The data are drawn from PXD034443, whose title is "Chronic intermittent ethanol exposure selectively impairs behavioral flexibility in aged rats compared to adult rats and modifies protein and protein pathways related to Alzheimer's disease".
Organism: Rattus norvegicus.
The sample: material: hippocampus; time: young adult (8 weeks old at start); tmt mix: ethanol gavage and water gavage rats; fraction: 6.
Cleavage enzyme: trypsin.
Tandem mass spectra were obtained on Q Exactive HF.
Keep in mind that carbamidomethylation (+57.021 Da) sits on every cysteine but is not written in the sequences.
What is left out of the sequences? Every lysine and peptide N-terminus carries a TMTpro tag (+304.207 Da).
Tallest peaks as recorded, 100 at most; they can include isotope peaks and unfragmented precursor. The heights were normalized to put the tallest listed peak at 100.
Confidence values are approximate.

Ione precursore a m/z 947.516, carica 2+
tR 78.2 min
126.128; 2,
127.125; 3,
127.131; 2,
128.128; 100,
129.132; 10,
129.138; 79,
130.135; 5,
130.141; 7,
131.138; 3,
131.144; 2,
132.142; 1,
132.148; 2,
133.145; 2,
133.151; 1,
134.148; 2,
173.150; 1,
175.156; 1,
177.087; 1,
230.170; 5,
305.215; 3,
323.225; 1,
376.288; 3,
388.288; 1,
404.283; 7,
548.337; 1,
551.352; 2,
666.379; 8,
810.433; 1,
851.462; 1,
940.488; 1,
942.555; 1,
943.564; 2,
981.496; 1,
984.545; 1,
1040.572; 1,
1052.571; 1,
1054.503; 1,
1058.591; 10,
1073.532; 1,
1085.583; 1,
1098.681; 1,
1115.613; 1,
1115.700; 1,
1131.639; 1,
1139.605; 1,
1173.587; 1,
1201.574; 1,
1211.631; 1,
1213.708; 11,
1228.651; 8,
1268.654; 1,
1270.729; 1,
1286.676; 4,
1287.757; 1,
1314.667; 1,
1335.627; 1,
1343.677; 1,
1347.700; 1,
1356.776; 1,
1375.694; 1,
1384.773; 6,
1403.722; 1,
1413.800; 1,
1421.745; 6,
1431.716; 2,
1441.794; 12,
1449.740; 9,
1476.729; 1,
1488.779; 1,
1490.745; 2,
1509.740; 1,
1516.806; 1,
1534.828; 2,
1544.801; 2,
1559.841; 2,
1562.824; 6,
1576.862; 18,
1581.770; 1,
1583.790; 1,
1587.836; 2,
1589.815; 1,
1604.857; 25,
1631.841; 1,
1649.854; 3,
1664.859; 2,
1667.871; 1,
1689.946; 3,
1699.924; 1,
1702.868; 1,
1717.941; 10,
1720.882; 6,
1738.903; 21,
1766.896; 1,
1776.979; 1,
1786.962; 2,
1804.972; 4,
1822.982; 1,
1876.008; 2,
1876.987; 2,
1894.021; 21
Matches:
* VFDKDGNGYISA (99%)
Modified residues: only the fixed ones | Calculated monoisotopic mass: 1893.0129 Da | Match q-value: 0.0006 | Observed mass: 1893.017 Da | Peptide ends: one end was not made by the enzyme | Order not fixed by the main ion series: none
Peak annotations:
* 126.13 = reporter ion
* 127.13 = reporter ion
* 127.13 = reporter ion
* 128.13 = reporter ion
* 129.13 = reporter ion
* 129.14 = reporter ion
* 130.14 = reporter ion
* 130.14 = reporter ion
* 131.14 = reporter ion
* 131.14 = reporter ion
* 132.14 = reporter ion
* 132.15 = reporter ion
* 133.15 = reporter ion
* 133.15 = reporter ion
* 134.15 = reporter ion
* 177.09 = y2
* 305.22 = intact tag
* 376.29 = a1
* 404.28 = b1
* 551.35 = b2
* 666.38 = b3
* 810.43 = internal FDKD
* 1098.68 = b4
* 1211.63 = y9-NH3
* 1213.71 = b5
* 1228.65 = y9
* 1270.73 = b6
* 1343.68 = y10
* 1356.78 = a7
* 1384.77 = b7
* 1413.80 = a8
* 1441.79 = b8
* 1490.75 = y11
* 1576.86 = a9
* 1587.84 = b9-NH3
* 1604.86 = b9
* 1689.95 = a10
* 1699.92 = b10-H2O
* 1717.94 = b10
* 1776.98 = a11
* 1786.96 = b11-H2O
* 1804.97 = b11
* 1894.02 = precursor